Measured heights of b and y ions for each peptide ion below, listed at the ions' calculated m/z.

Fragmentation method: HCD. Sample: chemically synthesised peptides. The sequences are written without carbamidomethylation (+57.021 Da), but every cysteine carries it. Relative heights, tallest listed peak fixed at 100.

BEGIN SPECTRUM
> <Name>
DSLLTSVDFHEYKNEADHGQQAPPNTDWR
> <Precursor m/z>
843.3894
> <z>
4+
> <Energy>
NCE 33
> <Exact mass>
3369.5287
Mass	Int. (%)	assignment
175.119	10	y1
203.066	23	b2
316.150	38	b3
361.198	100	y2
394.688	3	y6++
429.234	10	b4
443.214	19	y7++
476.225	3	y3
530.282	3	b5
558.272	3	b10++
577.273	4	y4
691.316	4	y5
703.832	9	y12++
704.325	11	b12++
761.345	3	y13++
788.369	20	y6
798.360	7	y20+++
847.383	6	y21+++
885.421	74	y7
918.406	5	y16++
947.759	8	y24+++
956.458	20	y8
981.441	18	y25+++
982.454	20	y17++
1019.136	8	y26+++
1051.477	5	b18++
1063.986	7	y18++
1084.517	9	y9
1128.507	5	y19++
1212.576	4	y10
1243.565	3	b22++
1269.597	14	y11
1270.571	9	y21++
1292.091	6	b23++
1406.656	3	y12
END SPECTRUM

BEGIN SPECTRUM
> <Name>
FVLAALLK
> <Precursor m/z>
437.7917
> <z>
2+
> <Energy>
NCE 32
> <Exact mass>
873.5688
Mass	Int. (%)	assignment
147.113	15	y1
247.144	31	b2
260.197	27	y2
373.281	14	y3
444.318	14	y4
515.355	27	y5
628.439	100	y6
727.508	12	y7
END SPECTRUM

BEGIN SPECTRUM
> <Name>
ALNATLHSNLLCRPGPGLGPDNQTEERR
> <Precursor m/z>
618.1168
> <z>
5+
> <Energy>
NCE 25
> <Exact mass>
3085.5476
Mass	Int. (%)	assignment
166.114	9	y2++
175.119	2	y1
185.128	36	b2
230.635	2	y3++
299.171	9	b3
370.208	2	b4
401.190	1	y10+++
466.731	18	y7++
524.244	1	y8++
541.601	1	y15+++
572.771	3	y9++
589.305	1	y4
593.635	2	y16+++
601.281	4	y10++
646.978	14	y17+++
654.840	13	b12++
684.673	14	y18+++
686.334	2	y12++
690.353	1	y5
722.367	100	y19+++
734.861	2	y13++
760.382	11	y20+++
763.371	2	y14++
789.393	37	y21+++
799.741	1	b23+++
811.898	5	y15++
835.079	30	y22+++
858.454	1	b16++
872.773	12	y23+++
876.438	1	b25+++
906.456	7	y24+++
922.474	1	b9
1035.558	1	b10
END SPECTRUM

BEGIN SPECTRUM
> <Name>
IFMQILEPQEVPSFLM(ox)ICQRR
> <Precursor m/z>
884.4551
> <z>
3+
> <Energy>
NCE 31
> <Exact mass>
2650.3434
Mass	Int. (%)	assignment
175.119	5	y1
261.160	37	b2
392.200	8	b3
459.279	1	y3
520.259	20	b4
633.343	9	b5
662.337	5	y10++
711.871	8	y11++
746.427	2	b6
776.392	3	y12++
840.421	2	y13++
875.470	2	b7
888.948	100	y14++
953.469	31	y15++
992.513	1	y7
1010.011	63	y16++
1066.553	20	y17++
1130.583	9	y18++
1196.103	8	y19++
1323.666	2	y10
END SPECTRUM

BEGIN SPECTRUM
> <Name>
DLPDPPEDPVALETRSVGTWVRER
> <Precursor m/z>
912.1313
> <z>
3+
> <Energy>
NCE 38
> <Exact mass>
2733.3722
Mass	Int. (%)	assignment
175.119	60	y1
229.118	16	b2
304.162	9	y2
326.171	5	b3
673.868	17	y11++
830.450	8	y14++
903.480	5	y7
928.510	100	y16++
986.024	14	y17++
1050.545	12	y18++
1099.072	28	y19++
1147.598	18	y20++
END SPECTRUM